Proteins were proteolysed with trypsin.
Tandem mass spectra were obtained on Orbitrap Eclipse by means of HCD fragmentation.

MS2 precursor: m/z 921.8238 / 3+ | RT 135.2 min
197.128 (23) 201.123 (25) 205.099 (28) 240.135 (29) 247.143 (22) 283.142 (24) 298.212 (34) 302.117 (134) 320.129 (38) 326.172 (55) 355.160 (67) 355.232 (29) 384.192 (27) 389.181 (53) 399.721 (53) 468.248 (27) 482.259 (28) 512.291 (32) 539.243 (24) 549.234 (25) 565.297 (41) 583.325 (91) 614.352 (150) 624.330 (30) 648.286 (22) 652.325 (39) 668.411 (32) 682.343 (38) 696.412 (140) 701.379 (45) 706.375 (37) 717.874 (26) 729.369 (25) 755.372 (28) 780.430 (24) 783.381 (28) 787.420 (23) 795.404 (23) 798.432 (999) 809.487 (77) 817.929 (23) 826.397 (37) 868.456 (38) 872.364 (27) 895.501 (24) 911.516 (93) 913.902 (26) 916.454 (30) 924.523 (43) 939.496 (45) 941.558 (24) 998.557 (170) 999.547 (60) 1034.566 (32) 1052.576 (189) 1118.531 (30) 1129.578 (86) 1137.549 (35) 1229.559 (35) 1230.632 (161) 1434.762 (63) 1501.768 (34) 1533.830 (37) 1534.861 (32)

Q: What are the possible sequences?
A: AILGPMLLDQPLDGVTMSLPSPEQLK
Reliability: 99%
Runners-up: n/a

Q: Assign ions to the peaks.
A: 614.35 y5 | 701.38 y6 | 798.43 y7 | 399.72 y7(2+) | 911.52 y8 | 998.56 y9 | 1129.58 y10 | 565.30 y10(2+) | 1230.63 y11 | 1501.77 y14 | 298.21 b3 | 355.23 b4 | 583.33 b6 | 696.41 b7 | 809.49 b8 | 924.52 b9 | 1052.58 b10 | 1434.76 b14 | 1533.83 b15 | 780.43 y7-H2O | 1034.57 b10-H2O | 668.41 a7 | 201.12 int(VT) | 326.17 int(PLD) | 355.16 int(PEQ) | 389.18 int(GVTM) | 482.26 int(PLDGV) | 539.24 int(PSPEQ) | 652.33 int(PSPEQL)

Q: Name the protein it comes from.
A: Phosphoinositide phospholipase C (Plcd1, G3GVA5), residues 433 to 458; the same sequence is also encoded elsewhere (other genes: 2).

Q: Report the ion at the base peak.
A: The ion observed at m/z 798.432 is y7. It represents the last 7 residues (PSPEQLK), charge 1+.